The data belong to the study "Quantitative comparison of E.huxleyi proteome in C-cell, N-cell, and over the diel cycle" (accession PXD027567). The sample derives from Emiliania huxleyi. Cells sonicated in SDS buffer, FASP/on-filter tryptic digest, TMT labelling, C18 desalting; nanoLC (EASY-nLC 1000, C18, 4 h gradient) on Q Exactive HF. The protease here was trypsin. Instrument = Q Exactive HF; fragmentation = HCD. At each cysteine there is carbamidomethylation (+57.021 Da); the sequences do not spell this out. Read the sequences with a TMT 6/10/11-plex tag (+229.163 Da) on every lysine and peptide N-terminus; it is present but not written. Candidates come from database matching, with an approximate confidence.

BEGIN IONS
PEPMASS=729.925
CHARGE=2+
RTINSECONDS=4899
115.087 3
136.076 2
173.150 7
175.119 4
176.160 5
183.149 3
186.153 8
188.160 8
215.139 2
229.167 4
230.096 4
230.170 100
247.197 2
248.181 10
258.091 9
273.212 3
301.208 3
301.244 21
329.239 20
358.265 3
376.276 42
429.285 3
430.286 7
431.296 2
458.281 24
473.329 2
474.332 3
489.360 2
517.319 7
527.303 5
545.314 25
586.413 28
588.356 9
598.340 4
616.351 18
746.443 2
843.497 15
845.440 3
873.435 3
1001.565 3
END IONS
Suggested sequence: VESAPCPIK, 0.99
Share of listed intensity explained: 83%; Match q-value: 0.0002; Precursor neutral mass: 1457.835 Da; Order taken from the database: none
Marked peaks: 230.096 is int. PC-CO; 230.170 is tag ion; 258.091 is int. PC; 301.244 is a1; 329.239 is b1; 358.265 is y1-H2O; 376.276 is y1; 430.286 is a2; 458.281 is b2; 489.360 is y2; 517.319 is a3; 527.303 is b3-H2O; 545.314 is b3; 586.413 is y3; 588.356 is a4; 598.340 is b4-H2O; 616.351 is b4; 746.443 is y4; 843.497 is y5; 845.440 is a6; 873.435 is b6; 1001.565 is y7